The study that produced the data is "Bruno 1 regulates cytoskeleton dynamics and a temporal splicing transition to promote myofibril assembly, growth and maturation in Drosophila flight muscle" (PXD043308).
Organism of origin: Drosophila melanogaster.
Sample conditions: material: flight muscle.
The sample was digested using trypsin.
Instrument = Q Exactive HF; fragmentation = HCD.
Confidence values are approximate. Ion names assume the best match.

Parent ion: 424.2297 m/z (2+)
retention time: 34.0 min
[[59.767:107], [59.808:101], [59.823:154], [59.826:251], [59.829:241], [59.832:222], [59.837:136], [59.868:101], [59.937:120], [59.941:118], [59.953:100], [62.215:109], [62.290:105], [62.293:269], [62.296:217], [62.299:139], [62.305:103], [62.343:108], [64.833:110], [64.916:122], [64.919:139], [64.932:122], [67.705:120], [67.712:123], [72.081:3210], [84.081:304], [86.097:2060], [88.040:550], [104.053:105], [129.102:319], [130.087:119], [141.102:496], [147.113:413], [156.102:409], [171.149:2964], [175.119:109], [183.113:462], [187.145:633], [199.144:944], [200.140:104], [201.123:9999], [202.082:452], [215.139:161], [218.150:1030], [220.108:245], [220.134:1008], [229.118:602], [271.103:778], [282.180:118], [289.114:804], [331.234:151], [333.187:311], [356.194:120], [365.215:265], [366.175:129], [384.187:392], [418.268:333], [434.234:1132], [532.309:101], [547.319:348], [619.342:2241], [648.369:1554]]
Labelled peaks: imm. K-NH3 at 84.08, imm. L/I at 86.10, a1 at 88.04, y1-H2O at 129.10, y1-NH3 at 130.09, y1 at 147.11, y2-H2O at 200.14, a2 at 201.12, internal SN at 202.08, y2 at 218.15, b2 at 229.12, internal SNS-H2O at 271.10, internal SNS at 289.11, y3 at 331.23, y4 at 418.27, y5 at 532.31, y6 at 619.34
Proposed peptides:
* DISNSIAK - very high
Modified residues: none
Calculated monoisotopic mass: 846.4447 Da
Precursor error: +0.2 ppm
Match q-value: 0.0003
Source protein: Malate dehydrogenase, mitochondrial (Mdh2, Q9VEB1)
Protein positions: 123-130
Neutral mass: 846.445 Da
Residues the ladder does not order: D1-I2
Another precursor seems to contribute: VVTITGTR [z=2] - y1 at 175.12, b2 at 199.14, y3 at 333.19, y4 at 434.23, y5 at 547.32, y6 at 648.37